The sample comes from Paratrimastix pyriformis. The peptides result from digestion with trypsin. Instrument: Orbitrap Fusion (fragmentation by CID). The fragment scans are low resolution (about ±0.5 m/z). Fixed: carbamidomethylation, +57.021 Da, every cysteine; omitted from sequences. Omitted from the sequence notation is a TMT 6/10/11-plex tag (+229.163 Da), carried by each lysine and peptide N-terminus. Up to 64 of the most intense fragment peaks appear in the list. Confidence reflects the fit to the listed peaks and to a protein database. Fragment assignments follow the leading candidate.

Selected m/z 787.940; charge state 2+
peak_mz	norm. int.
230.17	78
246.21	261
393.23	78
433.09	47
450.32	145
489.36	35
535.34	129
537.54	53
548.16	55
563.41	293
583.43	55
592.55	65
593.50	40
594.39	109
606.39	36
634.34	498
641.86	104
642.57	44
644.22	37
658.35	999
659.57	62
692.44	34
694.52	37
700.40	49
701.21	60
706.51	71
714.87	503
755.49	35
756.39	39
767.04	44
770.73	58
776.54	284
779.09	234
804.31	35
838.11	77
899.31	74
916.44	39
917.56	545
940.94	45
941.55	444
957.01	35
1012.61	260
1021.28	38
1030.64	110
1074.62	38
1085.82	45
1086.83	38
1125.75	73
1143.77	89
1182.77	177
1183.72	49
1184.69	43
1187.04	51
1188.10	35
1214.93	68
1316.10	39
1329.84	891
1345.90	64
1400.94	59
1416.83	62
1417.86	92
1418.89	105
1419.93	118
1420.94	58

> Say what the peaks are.
658.35: y6; 1329.84: b11; 917.56: b7; 634.34: b4; 941.55: y9; 563.41: b3; 246.21: y2; 1012.61: y10; 779.09: prec-H2O^2; 1182.77: y12; 450.32: b2; 535.34: a3; 1030.64: b8; 1143.77: b9; 393.23: b1; 1400.94: b12; 1183.72: y12 M+1; 756.39: y7-NH3; 606.39: a4; 755.49: y7-H2O

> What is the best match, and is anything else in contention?
YGLAPADILADAR (prob. 0.99)

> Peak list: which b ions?
b1, b2, b3, b4, b7, b8, b9, b11 and b12.

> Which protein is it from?
Adhesive plaque matrix protein (PAPYR_3585, A0ABQ8ULY4), residues 1900 to 1912.